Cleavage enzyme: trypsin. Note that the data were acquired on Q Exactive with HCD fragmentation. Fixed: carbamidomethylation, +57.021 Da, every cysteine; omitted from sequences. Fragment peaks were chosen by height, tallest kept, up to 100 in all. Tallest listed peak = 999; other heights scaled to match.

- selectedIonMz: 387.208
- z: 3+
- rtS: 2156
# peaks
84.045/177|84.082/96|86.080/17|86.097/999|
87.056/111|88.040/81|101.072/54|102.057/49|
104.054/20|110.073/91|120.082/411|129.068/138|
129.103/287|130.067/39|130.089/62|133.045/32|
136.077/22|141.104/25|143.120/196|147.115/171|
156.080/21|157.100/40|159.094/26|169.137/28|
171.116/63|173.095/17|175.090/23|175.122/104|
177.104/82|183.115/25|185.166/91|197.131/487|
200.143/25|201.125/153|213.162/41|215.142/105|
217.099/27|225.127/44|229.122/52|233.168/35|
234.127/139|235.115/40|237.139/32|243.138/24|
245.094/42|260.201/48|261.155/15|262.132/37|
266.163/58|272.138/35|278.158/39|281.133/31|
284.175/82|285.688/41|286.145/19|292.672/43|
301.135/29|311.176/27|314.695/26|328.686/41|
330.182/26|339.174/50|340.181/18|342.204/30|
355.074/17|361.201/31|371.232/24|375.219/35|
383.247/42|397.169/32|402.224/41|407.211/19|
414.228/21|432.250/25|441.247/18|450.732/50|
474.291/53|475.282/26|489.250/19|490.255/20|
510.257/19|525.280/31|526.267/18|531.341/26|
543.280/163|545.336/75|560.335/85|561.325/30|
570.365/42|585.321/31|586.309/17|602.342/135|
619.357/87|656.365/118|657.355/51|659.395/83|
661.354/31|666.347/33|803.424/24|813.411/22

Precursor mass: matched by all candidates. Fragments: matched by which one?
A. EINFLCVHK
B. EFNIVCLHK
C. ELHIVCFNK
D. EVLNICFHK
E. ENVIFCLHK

A; EINFLCVHK. b and y ions with a match: 9 for A, 4 for B, 3 for C, 4 for D and 2 for E.

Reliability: 0.99
Identified fragments: imm L/I at 86.097, imm F at 120.082, y1-H2O at 129.103, imm E-H2O at 84.045, y1 at 147.115, y4 at 543.280, y5 at 656.365, imm N at 87.056, a2 at 215.142, imm K-NH3 at 84.082, imm H at 110.073, y2 at 284.175, y1-NH3 at 130.089, y2-H2O at 266.163, b3-H2O at 339.174, y7-NH3²⁺ at 450.732, a1 at 102.057, b2-H2O at 225.127, y3 at 383.247, y5²⁺ at 328.686, y6²⁺ at 402.224, y4²⁺ at 272.138, int(CVH) at 397.169, imm C(cam) at 133.045, y6 at 803.424, b2 at 243.138, int(LCVH) at 510.257